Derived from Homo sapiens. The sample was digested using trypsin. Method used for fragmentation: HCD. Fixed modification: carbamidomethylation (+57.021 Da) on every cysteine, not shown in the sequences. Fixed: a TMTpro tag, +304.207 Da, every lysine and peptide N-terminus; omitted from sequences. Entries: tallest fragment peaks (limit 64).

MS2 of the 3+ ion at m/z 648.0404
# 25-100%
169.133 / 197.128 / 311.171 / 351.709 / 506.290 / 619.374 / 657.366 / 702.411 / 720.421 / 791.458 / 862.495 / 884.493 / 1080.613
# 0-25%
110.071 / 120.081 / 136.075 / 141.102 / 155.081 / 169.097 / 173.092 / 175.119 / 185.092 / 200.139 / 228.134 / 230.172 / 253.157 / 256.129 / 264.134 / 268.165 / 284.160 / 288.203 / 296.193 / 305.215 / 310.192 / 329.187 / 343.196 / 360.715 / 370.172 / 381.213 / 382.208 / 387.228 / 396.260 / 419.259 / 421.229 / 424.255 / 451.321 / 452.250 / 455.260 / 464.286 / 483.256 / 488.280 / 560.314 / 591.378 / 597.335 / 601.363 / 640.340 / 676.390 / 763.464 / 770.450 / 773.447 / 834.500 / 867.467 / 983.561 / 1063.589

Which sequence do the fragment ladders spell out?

The neutral mass of the precursor (m/z 648.0404, 3+) is 1941.099 Da.

y ladder, starting at 19.018 for water plus a proton, read from the C-terminus:
y1 175.119: +156.101 = R
y2 288.203: +113.084 = L/I
y 560.314: +272.111 = a gap of unknown composition
y 657.366: +97.052 = P
y 770.450: +113.084 = L/I
y 884.493: +114.043 = N
y 983.561: +99.068 = V
y 1080.613: +97.052 = P
Between the last y ion and the whole peptide (MH+): 861.49 = a gap of unknown composition

b ladder, read from the N-terminal end, beginning with a proton (1.007):
b1 419.259: +418.252 = N with the terminal +304.21
b2 506.290: +87.031 = S
b3 619.374: +113.084 = L/I
b4 720.421: +101.047 = T
b5 791.458: +71.037 = A
b6 862.495: +71.037 = A

Reading, N- to C-terminus: NSLTAAPVNLP[272.111]LR (unresolved stretches are given as masses). I and L are not distinguished.

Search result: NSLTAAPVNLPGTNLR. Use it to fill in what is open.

The gap of 272.111 is GTN, calculated 272.112.
Calculated mass 1941.097 Da; observed 1941.099 Da.

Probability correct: 99%
Explained peaks: 141.102 internal-AP-CO, 155.081 internal-PG, 169.097 internal-AP, 169.133 internal-PV-CO, 173.092 internal-TA, 175.119 y1+, 197.128 internal-PV, 200.139 internal-NL-CO, 228.134 internal-NL, 256.129 internal-PGT, 268.165 internal-APV, 288.203 y2+, 305.215 tag ion, 311.171 internal-PVN, 329.187 y6++, 370.172 internal-PGTN, 382.208 internal-APVN, 419.259 b1+, 424.255 internal-PVNL, 483.256 internal-PGTNL, 488.280 b2-H2O+, 506.290 b2+, 560.314 y5+, 591.378 a3+, 601.363 b3-H2O+, 619.374 b3+, 640.340 y6-NH3+, 657.366 y6+, 702.411 b4-H2O+, 720.421 b4+, 763.464 a5+, 770.450 y7+, 773.447 b5-H2O+, 791.458 b5+, 834.500 a6+, 862.495 b6+, 867.467 y8-NH3+, 884.493 y8+, 983.561 y9+, 1063.589 y10-NH3+, 1080.613 y10+